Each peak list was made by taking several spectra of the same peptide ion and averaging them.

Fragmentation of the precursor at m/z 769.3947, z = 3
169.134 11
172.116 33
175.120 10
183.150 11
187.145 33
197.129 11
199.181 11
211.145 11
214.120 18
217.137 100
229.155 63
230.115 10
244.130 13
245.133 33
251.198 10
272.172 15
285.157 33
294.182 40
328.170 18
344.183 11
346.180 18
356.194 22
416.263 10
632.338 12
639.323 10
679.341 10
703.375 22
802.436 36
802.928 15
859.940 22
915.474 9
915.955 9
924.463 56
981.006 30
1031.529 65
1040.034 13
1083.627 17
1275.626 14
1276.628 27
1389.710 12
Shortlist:
  MLTIEDNAEVRELINAAEFK 0.90
Modifications: none
Chemical formula: C100H164N26O34S
Backbone bonds with an ion: 6 of 19
Species: Escherichia coli
Order not fixed by the main ion series: M1-L2, D6-I14, N15-E18, F19-K20
Peak assignments:
169.134 11 ?
172.116 33 ?
175.120 10 ?
183.150 11 ?
187.145 33 ?
197.129 11 ?
199.181 11 ?
211.145 11 ?
214.120 18 ?
217.137 100 a(2)+
229.155 63 ?
230.115 10 ?
244.130 13 ?
245.133 33 b(2)+
251.198 10 ?
272.172 15 ?
285.157 33 ?
294.182 40 y(2)+
328.170 18 b(3)-H2O+
344.183 11 internal TIE
346.180 18 b(3)+
356.194 22 ?
416.263 10 ?
632.338 12 ?
639.323 10 ?
679.341 10 y(6)+
703.375 22 ?
802.436 36 ?
802.928 15 ?
859.940 22 y(15)++
915.474 9 ?
915.955 9 y(16)-NH3++
924.463 56 y(16)++
981.006 30 y(17)++
1031.529 65 y(18)++
1040.034 13 ?
1083.627 17 ?
1275.626 14 ?
1276.628 27 ?
1389.710 12 ?

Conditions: The specimen is from Escherichia coli. Precursor fragmentation: HCD.